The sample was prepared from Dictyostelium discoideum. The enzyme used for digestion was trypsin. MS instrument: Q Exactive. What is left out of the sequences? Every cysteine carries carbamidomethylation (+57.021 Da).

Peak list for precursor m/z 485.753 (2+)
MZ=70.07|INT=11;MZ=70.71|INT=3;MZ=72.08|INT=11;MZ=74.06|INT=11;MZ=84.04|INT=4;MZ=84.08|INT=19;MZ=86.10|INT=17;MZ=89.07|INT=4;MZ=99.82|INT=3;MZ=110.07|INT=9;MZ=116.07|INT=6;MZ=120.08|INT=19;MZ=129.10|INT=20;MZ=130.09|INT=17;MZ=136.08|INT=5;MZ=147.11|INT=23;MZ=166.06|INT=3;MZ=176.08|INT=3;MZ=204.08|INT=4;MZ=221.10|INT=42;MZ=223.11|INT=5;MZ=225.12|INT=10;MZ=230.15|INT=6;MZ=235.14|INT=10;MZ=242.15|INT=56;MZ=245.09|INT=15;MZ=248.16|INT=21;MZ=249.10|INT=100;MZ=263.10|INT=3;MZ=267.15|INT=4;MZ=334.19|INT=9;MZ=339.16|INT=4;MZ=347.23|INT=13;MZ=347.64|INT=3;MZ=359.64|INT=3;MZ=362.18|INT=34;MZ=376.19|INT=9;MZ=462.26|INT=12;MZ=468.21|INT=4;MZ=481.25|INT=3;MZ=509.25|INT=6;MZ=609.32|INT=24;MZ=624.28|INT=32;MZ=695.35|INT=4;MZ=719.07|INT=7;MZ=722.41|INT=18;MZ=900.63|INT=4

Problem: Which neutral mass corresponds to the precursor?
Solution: Computed: 969.491 Da. Method: (m/z − 1.00728) × 2.

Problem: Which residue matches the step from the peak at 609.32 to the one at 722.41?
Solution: For a gap of 113.09, the match is leucine or isoleucine (L/I), with residue mass 113.08.

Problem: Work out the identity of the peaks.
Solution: y1 = 147.11, y2 = 248.16, y3 = 347.23, y4 = 462.26, y5 = 609.32, y6 = 722.41, b2 = 249.10, b3 = 362.18, b4 = 509.25, b5 = 624.28, y1-H2O = 129.10, y1-NH3 = 130.09, y2-H2O = 230.15, a1 = 84.04, a2 = 221.10, a3 = 334.19, a4 = 481.25, int FD = 263.10, int LFD = 376.19, imm V = 72.08, imm T = 74.06, imm K-NH3 = 84.08, imm L/I = 86.10, imm H = 110.07, imm F = 120.08

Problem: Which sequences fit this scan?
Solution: [Gln->pyro-Glu]-QHLFDVTK (confident)

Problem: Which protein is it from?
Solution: Kelch repeat-containing protein (DDB_G0275911, Q552S8), residues 270 to 277.

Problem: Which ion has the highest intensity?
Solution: The ion observed at m/z 249.10 is b2. It represents the first 2 residues (QH), charge 1+.

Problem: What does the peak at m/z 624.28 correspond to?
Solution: At m/z 624.28: b5, corresponding to the first 5 residues (QHLFD), charge 1+.

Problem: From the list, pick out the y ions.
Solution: y1, y2, y3, y4, y5 and y6.